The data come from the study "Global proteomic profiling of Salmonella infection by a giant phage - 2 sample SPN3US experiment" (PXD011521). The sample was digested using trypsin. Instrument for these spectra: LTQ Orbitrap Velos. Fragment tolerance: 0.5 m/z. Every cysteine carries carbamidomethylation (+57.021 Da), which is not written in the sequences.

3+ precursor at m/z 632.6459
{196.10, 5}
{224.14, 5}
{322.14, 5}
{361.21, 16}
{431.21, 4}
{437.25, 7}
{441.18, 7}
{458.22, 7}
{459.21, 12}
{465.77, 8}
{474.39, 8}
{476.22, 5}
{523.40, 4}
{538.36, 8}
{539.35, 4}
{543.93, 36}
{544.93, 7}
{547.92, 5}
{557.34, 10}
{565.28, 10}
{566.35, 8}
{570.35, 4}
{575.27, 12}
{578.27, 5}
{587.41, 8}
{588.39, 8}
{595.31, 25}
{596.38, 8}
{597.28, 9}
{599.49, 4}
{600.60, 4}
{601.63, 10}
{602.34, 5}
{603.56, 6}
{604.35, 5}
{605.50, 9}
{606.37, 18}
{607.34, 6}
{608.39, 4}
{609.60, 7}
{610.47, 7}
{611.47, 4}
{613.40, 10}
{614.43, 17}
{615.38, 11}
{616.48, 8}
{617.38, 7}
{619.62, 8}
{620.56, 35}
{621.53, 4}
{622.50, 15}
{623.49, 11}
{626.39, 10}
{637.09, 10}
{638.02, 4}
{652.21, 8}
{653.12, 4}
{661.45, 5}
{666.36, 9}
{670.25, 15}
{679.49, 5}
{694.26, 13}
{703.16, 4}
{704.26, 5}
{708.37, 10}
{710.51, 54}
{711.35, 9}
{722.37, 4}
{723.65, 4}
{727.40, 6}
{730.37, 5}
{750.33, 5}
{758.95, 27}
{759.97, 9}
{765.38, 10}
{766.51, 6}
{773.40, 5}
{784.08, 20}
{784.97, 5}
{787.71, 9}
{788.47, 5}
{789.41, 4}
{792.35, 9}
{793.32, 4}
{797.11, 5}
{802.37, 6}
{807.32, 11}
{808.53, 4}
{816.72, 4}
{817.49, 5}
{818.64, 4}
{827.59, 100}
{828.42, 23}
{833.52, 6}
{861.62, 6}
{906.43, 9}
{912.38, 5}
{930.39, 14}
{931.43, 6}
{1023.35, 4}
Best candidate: Q[+0.9840]LSFFWRPEEVDVSR [fairly high]
Mods: deamidation on Q1
Error: -2.9 ppm
Cleavages seen: 11 of 14
Observed mass: 1894.916 Da
Residues whose order the peaks leave open: Q1-L2, V13-R15
Interpreted peaks:
361.21	y3
476.22	y4
575.27	y5
704.26	y6
833.52	y7
930.39	y8
465.77	y8++
543.93	y9++
637.09	y10++
710.51	y11++
784.08	y12++
827.59	y13++
597.28	b9++
458.22	y4-H2O
557.34	y5-H2O
792.35	b6-H2O
459.21	b4-H2O or y4-NH3
931.43	y8 iso1